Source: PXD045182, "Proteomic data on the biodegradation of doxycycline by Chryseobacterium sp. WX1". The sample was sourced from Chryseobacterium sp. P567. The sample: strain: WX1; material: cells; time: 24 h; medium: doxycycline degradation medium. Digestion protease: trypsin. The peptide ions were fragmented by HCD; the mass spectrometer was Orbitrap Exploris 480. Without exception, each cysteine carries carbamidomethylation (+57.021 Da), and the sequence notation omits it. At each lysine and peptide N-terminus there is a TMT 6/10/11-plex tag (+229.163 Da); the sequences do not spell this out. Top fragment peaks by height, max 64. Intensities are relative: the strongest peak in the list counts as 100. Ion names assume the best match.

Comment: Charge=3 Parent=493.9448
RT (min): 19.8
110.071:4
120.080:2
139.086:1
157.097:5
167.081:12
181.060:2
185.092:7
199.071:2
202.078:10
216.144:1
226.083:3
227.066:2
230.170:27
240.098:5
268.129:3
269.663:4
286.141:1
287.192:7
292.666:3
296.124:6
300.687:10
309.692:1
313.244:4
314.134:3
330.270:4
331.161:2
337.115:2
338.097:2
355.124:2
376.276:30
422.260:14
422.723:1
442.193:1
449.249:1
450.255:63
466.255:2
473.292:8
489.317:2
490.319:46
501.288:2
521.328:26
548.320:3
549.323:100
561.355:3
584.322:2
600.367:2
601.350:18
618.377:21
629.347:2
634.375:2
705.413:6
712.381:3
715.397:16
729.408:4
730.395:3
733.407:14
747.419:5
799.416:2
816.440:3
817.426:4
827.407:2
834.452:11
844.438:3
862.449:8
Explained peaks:
- y1, 376.276
- y2, 490.319
- y3, 618.377
- y3++, 309.692
- y4, 747.419
- y5, 834.452
- y6++, 466.255
- b1, 287.192
- b2, 450.255
- b3, 549.323
- b5, 733.407
- b6, 862.449
- y2-NH3, 473.292
- y3-H2O, 600.367
- y3-NH3, 601.350
- y4-H2O, 729.408
- y4-NH3, 730.395
- y5-H2O, 816.440
- y5-NH3, 817.426
- b5-H2O, 715.397
- b6-H2O, 844.438
- a2, 422.260
- a3, 521.328
- a5, 705.413
- int(PS-CO), 157.097
- int(PS-H2O), 167.081
- int(PS), 185.092
- int(PSE-H2O), 296.124
- int(PSE), 314.134
- int(PSEQ), 442.193
- tag ion, 230.170
Rank 1: GYVPSEQNK (99%)
Modified residues: only the fixed ones | Monoisotopic mass: 1478.8135 Da | Precursor error: -0.6 ppm | Precursor neutral mass: 1478.813 Da | Order not shown by the fragments: none